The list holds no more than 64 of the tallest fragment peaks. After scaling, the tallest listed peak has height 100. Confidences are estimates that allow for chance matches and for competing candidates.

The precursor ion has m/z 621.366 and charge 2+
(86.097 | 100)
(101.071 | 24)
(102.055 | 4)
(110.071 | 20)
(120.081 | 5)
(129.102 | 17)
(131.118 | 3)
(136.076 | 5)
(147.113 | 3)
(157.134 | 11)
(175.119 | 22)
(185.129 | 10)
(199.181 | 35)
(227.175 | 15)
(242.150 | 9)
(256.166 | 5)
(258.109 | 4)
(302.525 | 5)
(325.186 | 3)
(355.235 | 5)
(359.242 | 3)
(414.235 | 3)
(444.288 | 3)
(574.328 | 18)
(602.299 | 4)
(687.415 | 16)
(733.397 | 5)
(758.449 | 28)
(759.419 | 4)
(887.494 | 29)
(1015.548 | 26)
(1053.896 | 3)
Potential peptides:
* ILQEALTNALR (possible, 50%)
* ILQEALTNAIR (possible, 50%)
What each peak is for the first candidate:
86.097	immonium L/I
101.071	immonium Q
102.055	immonium E
157.134	internal AL-CO
175.119	y(1)+
185.129	internal AL
199.181	a(2)+
227.175	b(2)+
242.150	internal LQ
258.109	internal QE
355.235	b(3)+
359.242	y(3)+
574.328	y(5)+
687.415	y(6)+
758.449	y(7)+
887.494	y(8)+
1015.548	y(9)+

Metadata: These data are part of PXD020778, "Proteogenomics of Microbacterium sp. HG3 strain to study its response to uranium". The sample material stems from Microbacterium sp. Sample details: strain: HG3. Proteins were digested with trypsin. Instrument used: Q Exactive HF.